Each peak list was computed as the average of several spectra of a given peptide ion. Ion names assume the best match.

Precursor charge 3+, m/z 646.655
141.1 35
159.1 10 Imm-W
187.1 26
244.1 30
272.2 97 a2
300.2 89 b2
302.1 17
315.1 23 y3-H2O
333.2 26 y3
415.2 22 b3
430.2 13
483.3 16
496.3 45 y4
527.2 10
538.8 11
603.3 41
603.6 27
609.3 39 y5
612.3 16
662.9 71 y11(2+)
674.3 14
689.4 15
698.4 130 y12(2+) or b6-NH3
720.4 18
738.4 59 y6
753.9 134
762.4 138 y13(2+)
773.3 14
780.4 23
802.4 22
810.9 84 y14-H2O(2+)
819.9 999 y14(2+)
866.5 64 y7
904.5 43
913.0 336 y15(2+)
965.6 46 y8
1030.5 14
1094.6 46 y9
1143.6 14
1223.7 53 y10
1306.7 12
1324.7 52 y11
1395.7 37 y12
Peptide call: LWDQATEEVKEIYGEK [0.99]
Modifications: none
Elemental formula: C87H132N20O30
Calculated mass: 1936.9418 Da
Matched intensity: 81%
Bond coverage: 13 of 15
Protein match: Retinol dehydrogenase 7 (Rdh7, P55006)
Position in protein: 226-241
Taxon: Rattus norvegicus

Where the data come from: Biological source: Rattus norvegicus. Fragmented by CID. Fragment masses are of low resolution, good to about 0.5 m/z.